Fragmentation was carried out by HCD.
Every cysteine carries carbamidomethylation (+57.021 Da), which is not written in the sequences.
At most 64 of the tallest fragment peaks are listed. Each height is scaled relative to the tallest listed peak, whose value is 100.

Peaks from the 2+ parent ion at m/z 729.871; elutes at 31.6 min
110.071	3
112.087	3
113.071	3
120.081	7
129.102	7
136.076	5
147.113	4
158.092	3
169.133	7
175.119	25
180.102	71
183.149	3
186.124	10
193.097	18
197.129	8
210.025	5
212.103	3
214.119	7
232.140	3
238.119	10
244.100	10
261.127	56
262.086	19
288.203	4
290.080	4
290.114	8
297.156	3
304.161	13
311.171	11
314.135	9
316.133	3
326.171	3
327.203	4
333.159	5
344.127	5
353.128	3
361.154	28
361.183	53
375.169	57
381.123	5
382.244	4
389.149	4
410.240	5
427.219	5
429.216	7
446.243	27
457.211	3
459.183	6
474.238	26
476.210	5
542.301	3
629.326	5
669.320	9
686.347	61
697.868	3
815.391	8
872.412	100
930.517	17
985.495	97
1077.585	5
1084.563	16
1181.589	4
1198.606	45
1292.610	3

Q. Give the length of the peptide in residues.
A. 13 residues.

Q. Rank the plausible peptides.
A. IM(ox)NVIGEPIDERG
Certainty: confident

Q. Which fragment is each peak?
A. 112.087 -> immonium R-NH3 | 186.124 -> int. NV-CO | 197.129 -> b2-CH4SO | 214.119 -> int. NV | 232.140 -> y2 | 261.127 -> b2 | 262.086 -> int. M(ox)N | 311.171 -> b3-CH4SO | 326.171 -> int. PID | 327.203 -> int. NVI | 361.154 -> int. M(ox)NV | 361.183 -> y3 | 375.169 -> b3 | 410.240 -> b4-CH4SO | 446.243 -> a4 | 457.211 -> b4-NH3 | 459.183 -> y4-NH3 | 474.238 -> b4 | 476.210 -> y4 | 669.320 -> y6-NH3 | 686.347 -> y6 | 697.868 -> p-CH4SO^2 | 815.391 -> y7 | 872.412 -> y8 | 985.495 -> y9 | 1084.563 -> y10 | 1181.589 -> y11-NH3 | 1198.606 -> y11